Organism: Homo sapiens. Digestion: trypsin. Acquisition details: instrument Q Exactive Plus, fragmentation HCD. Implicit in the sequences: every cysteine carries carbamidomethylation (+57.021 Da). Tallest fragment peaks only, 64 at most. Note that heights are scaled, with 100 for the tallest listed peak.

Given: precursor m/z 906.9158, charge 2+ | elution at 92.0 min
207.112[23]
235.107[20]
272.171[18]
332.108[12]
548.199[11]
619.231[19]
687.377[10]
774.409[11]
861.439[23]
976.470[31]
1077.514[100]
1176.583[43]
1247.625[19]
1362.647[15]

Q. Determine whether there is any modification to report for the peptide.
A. Negative.

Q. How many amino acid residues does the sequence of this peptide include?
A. The peptide has 18 residues.

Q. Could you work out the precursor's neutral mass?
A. 1811.817 Da, which is the difference m/z − 1.00728 multiplied by 2.

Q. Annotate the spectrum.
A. y2 = 272.171, y7 = 687.377, y8 = 774.409, y9 = 861.439, y10 = 976.470, y11 = 1077.514, y12 = 1176.583, y13 = 1247.625, y14 = 1362.647, b2 = 235.107, b5-H2O = 548.199, b6-H2O = 619.231, a2 = 207.112, internal SED = 332.108

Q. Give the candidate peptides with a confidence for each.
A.
- SFSEDAVTDSSGSGTLPR, very high, 99%

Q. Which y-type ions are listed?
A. y2, y7, y8, y9, y10, y11, y12, y13 and y14.

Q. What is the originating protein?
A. Inverted formin-2 (INF2, Q27J81), residues 1192 to 1209.

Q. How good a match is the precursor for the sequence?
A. The deviation from the calculated m/z of 906.9160 is -0.2 ppm.

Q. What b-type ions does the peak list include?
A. b2.